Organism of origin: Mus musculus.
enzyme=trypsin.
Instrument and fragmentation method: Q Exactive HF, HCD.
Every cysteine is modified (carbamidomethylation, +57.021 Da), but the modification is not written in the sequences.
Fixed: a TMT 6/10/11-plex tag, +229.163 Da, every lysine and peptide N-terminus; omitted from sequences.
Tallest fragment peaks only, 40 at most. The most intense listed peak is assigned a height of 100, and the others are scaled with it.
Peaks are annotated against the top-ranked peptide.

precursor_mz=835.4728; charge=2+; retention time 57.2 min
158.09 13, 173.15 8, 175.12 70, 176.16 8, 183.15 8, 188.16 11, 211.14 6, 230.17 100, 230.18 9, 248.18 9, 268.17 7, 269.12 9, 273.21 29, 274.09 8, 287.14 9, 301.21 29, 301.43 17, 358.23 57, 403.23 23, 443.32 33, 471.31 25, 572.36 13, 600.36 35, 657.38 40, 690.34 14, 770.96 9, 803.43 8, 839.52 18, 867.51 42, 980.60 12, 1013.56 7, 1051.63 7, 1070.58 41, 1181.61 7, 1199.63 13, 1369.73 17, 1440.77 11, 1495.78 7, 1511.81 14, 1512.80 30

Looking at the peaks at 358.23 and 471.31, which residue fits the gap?
The step is 113.08; leucine or isoleucine (L/I) has residue mass 113.08 and matches it.

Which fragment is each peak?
{"cleaved tag": 230.17, "y1": 175.12, "b2": 358.23, "b7": 867.51, "y10": 1070.58, "b5": 657.38, "b4": 600.36, "a3": 443.32, "a1": 273.21, "b1": 301.21, "b3": 471.31, "y3": 403.23, "a7": 839.52, "y13": 1369.73, "y6": 690.34, "y11": 1199.63, "a4": 572.36, "y1-NH3": 158.09, "b8": 980.60, "y2-NH3": 287.14, "int PL-CO": 183.15, "y7": 803.43, "y9": 1013.56, "b9": 1051.63, "int GPL": 268.17, "y11-H2O": 1181.61, "int PL": 211.14}

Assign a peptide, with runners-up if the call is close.
AGIEGPLLASEVER
Certainty: very high, 99%

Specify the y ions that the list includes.
y1, y3, y6, y7, y9, y10, y11 and y13.

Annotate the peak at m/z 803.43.
m/z 803.43 represents y7, namely the last 7 residues (LASEVER), charge 1+.